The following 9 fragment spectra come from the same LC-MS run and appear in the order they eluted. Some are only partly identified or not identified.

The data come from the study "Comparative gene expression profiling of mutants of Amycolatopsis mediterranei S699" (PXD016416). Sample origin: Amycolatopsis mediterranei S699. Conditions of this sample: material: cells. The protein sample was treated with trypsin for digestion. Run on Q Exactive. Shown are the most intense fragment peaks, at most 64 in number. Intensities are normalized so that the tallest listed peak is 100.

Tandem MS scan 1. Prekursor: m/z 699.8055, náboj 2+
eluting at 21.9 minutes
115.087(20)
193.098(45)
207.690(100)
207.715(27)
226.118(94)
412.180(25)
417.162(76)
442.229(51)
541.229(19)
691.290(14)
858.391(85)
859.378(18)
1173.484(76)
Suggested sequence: PQGEEPESKPEGD (90%)
Precursor error: +1.3 ppm; Protein: Proteasome subunit alpha (prcA, A0A9R0NZH2); Protein positions: 252-264; Specificity: one end was not made by the enzyme; Residues whose order the peaks leave open: P1-Q2, G3-E4, P6-K9, P10-D13
Marked peaks:
226.118: b2+
412.180: b4+
417.162: y4+
442.229: internal PESK
541.229: b5+
691.290: precursor-NH3++
858.391: y8+
1173.484: y11+

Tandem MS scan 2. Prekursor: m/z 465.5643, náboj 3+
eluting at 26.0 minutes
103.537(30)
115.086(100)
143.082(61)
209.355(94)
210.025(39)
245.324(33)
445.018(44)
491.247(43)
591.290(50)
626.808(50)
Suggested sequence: AAAAEVQEQH(cam)QR (25%); else AAAAEVQE(cam)QHQR (15%)
These differ only in where the modification sits.
Marked peaks, taking the likeliest candidate:
115.086: a2+
143.082: b2+
491.247: y7++
591.290: y9++
626.808: y10++

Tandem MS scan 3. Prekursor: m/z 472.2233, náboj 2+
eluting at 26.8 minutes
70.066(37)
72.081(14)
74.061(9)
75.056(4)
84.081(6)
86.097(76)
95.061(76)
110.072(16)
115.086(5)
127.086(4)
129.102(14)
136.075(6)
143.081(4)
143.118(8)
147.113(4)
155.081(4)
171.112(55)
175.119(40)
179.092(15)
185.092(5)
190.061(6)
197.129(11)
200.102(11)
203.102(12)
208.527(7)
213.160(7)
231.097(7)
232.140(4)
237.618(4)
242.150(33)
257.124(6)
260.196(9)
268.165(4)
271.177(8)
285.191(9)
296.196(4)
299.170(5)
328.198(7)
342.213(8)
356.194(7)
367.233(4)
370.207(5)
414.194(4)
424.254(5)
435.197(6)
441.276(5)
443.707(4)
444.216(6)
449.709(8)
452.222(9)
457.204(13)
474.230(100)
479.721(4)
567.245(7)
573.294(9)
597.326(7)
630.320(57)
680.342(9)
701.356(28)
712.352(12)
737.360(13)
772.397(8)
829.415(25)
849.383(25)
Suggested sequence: unidentified

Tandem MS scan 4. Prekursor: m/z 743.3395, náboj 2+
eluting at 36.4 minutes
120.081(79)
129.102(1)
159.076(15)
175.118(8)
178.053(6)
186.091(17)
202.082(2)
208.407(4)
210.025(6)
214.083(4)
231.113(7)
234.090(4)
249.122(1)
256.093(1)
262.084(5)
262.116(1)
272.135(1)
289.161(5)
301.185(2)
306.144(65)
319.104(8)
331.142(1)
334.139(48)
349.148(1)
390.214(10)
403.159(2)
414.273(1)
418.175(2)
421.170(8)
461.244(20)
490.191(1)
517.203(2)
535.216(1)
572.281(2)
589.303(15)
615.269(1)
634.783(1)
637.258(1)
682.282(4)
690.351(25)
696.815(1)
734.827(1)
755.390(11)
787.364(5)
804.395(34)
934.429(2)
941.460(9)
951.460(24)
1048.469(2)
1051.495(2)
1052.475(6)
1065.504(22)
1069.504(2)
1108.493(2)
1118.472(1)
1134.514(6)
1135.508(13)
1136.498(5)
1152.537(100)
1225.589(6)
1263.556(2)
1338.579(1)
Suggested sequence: (cam)-FESNFNTQATNR (40%); else FE(cam)SNFNTQATNR (30%)
These differ only in where the modification sits.
Marked peaks, taking the likeliest candidate:
120.081: immonium F
175.118: y1+
202.082: internal SN
262.116: internal NF
272.135: y2-NH3+
289.161: y2+
306.144: a2+
331.142: internal SNF-H2O
334.139: b2+
349.148: internal SNF
403.159: b3-H2O+
421.170: b3+
461.244: y4+
517.203: b4-H2O+
535.216: b4+
572.281: y5-NH3+
589.303: y5+
682.282: b5+
690.351: y6+
734.827: precursor-NH3++
787.364: y7-NH3+
804.395: y7+
934.429: y8-NH3+
951.460: y8+
1048.469: y9-NH3+
1065.504: y9+
1135.508: y10-NH3+
1152.537: y10+

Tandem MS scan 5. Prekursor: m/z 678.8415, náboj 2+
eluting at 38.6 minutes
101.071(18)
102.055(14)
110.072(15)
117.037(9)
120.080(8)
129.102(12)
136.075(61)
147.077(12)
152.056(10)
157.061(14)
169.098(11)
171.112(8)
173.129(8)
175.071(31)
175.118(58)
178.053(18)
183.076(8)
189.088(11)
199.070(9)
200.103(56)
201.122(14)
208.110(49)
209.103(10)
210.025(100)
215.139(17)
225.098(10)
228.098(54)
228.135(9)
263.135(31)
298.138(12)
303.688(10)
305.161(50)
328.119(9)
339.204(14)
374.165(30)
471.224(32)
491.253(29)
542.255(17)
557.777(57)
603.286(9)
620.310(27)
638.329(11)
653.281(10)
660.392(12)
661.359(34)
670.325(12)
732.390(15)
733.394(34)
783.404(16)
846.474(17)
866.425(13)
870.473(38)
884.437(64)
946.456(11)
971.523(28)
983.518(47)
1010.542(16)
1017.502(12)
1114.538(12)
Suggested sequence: SSAQVTIQAHSID (99%)
Precursor error: +0.2 ppm; Protein: YceI-like protein (RAM_22100, A0A9R0U9P0); Protein positions: 56-68; Specificity: one end was not made by the enzyme; Residues whose order the peaks leave open: A3-Q4, H10-D13
Marked peaks:
101.071: immonium Q
110.072: immonium H
147.077: a2+
157.061: b2-H2O+
175.071: b2+
228.098: b3-H2O+
374.165: b4+
471.224: y4+
542.255: y5+
653.281: y6-NH3+
670.325: y6+
783.404: y7+
866.425: y8-H2O+
884.437: y8+
983.518: y9+

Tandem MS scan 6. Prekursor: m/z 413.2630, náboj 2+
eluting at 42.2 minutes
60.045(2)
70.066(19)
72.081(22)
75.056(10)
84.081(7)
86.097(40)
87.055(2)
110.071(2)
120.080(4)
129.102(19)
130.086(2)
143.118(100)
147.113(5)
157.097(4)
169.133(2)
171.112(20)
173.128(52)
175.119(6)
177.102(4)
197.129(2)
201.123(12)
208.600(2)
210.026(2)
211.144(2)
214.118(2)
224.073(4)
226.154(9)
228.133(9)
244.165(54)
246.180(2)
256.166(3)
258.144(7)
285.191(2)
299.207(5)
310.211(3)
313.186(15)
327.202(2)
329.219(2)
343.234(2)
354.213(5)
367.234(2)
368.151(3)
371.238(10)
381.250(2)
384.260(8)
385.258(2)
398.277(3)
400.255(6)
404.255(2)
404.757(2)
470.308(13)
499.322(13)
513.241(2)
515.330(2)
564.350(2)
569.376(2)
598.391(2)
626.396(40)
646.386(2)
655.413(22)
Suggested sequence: GIGVVGVPK (99%)
Precursor error: -0.7 ppm; Protein: Pyrophosphate--fructose 6-phosphate 1-phosphotransferase (pfp, Q9AGC0); Protein positions: 116-124; Specificity: one end was not made by the enzyme; Residues whose order the peaks leave open: G1-I2
Marked peaks:
70.066: immonium P
72.081: immonium V
84.081: immonium K-NH3
86.097: immonium L/I
129.102: y1-H2O+
130.086: y1-NH3+
143.118: a2+
147.113: y1+
157.097: internal GV
169.133: internal VP-CO
171.112: b2+
197.129: internal VP
226.154: y2-H2O+
228.133: b3+
244.165: y2+
256.166: internal GVV
299.207: a4+
313.186: internal GVVG
327.202: b4+
343.234: y3+
400.255: y4+
404.255: precursor-H2O++
499.322: y5+
564.350: b7-H2O+
598.391: y6+
655.413: y7+

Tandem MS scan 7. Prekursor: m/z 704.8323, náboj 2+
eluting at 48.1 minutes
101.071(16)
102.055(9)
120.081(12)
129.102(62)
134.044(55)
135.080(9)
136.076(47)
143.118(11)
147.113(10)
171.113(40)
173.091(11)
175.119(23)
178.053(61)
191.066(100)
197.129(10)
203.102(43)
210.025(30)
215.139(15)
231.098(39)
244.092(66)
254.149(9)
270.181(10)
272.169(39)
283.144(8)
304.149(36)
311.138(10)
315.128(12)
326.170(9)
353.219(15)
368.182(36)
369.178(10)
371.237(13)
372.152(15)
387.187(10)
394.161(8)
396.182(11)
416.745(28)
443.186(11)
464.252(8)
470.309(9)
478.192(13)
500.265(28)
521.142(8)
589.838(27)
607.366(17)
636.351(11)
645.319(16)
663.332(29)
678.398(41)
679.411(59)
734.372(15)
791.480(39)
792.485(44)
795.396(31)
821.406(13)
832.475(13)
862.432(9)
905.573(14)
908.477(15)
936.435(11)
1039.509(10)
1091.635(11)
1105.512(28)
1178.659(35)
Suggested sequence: VGITEYAQDQLGD (99%)
Precursor error: -1.2 ppm; Protein: Glycine cleavage system H protein (gcvH, A0A9R0UAE3); Protein positions: 27-39; Specificity: one end was not made by the enzyme; Residues whose order the peaks leave open: V1-I3, T4-E5, D9-Q10
Marked peaks:
101.071: immonium Q
102.055: immonium E
129.102: a2+
134.044: y1+
136.076: immonium Y
191.066: y2+
270.181: b3+
304.149: y3+
315.128: internal AQD
353.219: b4-H2O+
372.152: internal QDQ
394.161: internal TEY
443.186: internal AQDQ
478.192: internal YAQD
500.265: b5+
645.319: b6-H2O+
663.332: b6+
734.372: b7+
862.432: b8+
1105.512: b10+

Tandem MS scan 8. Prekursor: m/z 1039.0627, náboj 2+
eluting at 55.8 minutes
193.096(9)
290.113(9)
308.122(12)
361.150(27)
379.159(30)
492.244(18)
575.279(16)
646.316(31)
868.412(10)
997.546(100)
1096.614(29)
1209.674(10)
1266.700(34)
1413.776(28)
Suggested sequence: (cam)-YSALTAFGLVPAGLAGADVAR (40%)
Marked peaks:
193.096: a1+
290.113: b2-H2O+
308.122: b2+
361.150: b3-H2O+
379.159: b3+
492.244: b4+
575.279: b5-H2O+
646.316: b6-H2O+
868.412: b8+
997.546: y11+
1096.614: y12+
1209.674: y13+
1266.700: y14+
1413.776: y15+

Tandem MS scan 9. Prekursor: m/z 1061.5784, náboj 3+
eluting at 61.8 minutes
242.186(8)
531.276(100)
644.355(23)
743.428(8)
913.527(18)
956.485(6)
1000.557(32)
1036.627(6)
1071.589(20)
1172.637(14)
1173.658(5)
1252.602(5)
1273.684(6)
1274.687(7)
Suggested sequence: IKPLEDKIVVQTSEAEETTASGLVIPDTAK (90%)
Precursor error: +5.2 ppm; Protein: Co-chaperonin GroES (groES, A0A9R0U660); Protein positions: 5-34; Specificity: one end was not made by the enzyme; Residues whose order the peaks leave open: I1-K2, P3-V9, V10-E17, G22-L23, P26-K30
Marked peaks:
242.186: b2+
531.276: y5+
644.355: y6+
743.428: y7+
913.527: y9+
1000.557: y10+
1036.627: b9+
1071.589: y11+
1172.637: y12+
1273.684: y13+
1274.687: y13+ isotope